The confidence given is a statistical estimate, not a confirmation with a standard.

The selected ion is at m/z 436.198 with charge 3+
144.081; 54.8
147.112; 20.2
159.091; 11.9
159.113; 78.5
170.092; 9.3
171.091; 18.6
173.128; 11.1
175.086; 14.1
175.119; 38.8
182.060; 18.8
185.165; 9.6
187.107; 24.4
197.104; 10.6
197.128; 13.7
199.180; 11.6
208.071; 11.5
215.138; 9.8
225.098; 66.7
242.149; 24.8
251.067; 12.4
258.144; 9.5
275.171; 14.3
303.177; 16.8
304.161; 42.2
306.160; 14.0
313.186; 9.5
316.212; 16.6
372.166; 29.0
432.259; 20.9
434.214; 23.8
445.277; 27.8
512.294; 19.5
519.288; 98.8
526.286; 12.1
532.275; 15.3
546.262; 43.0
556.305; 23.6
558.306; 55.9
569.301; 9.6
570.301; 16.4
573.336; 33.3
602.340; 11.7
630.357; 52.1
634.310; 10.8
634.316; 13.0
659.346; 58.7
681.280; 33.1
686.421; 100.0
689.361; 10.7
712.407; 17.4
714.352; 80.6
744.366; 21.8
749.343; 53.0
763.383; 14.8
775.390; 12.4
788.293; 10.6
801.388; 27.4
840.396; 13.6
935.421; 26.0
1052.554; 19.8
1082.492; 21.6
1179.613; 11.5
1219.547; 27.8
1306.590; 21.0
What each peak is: 159.091 is immonium W | 175.119 is y_1 | 197.104 is a_2 | 225.098 is b_2 | 304.161 is y_2 | 372.166 is b_3 | 432.259 is y_3 | 519.288 is y_4 | 634.316 is y_5 | 749.343 is y_6 | 788.293 is b_6 | 935.421 is y_7 | 1082.492 is y_8 | 1219.547 is y_9
Best hit: SHFWDN[+0.9840]SKER (0.99)
Calculated mass: 1305.5738 Da
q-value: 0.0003
From protein: Exostosin-1 (EXT1, Q16394)
Residues: 596-605
Organism: Homo sapiens

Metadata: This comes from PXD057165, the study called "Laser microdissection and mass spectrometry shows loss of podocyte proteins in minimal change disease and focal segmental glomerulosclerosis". In terms of species, the sample is from Homo sapiens. Sample details: material: kidney glomeruli (laser-microdissected, FFPE biopsy); clinical group: membranous nephropathy. Proteolytic enzyme: trypsin. Analysis was carried out on Q Exactive.